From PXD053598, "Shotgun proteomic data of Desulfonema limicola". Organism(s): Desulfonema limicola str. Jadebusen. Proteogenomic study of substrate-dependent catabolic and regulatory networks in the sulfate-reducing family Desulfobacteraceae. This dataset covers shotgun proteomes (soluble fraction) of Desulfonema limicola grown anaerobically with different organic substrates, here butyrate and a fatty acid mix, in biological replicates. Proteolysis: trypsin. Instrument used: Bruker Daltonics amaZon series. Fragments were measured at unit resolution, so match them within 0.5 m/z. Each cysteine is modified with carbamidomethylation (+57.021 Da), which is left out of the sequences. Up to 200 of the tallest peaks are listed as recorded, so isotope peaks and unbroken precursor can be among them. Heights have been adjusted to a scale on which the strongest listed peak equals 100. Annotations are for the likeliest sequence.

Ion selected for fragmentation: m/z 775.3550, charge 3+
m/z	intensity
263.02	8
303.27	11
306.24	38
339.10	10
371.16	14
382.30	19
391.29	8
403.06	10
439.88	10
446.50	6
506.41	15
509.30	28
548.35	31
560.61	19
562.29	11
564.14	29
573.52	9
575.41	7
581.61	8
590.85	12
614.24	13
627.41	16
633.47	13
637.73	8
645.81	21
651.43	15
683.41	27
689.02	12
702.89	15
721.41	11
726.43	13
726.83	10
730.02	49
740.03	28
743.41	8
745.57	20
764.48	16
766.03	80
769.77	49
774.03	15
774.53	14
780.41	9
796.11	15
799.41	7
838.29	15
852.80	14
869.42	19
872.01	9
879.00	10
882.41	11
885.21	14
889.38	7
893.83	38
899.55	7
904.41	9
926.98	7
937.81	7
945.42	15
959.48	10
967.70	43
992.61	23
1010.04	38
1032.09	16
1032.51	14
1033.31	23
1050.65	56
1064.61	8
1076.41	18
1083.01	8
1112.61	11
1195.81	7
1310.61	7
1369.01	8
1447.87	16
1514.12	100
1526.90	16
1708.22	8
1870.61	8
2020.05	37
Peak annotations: 306.24 (y2 +MR), 548.35 (y4 +IE), 339.10 (y5^2+ +K), 382.30 (y6^2+ +S), 439.88 (y7^2+ +D), 1050.65 (y9 +GD), 893.83 (y15^2+), 967.70 (y16^2+ +F), 1032.09 (y17^2+ +E), 726.43 (y18^3+ +N), 391.29 (b3 +FNE), 651.43 (b5 +FL), 1032.51 (b8 +DHE), 573.52 (b9^2+ +L), 889.38 (b15^2+), 945.42 (b16^2+ +I), 1010.04 (b17^2+ +E), 633.47 (b5-H2O), 769.77 (precursor-H2O^3+)
Candidate peptides:
1. FNEFLDHELEGDDSKIEMR [99%]
Molecular formula: C100H150N26O36S
Monoisotopic mass: 2323.0427 Da
Intensity explained: 31%
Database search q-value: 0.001
Organism: Desulfonema limicola
Order taken from the database: D6-E8, G11-D12, M18-R19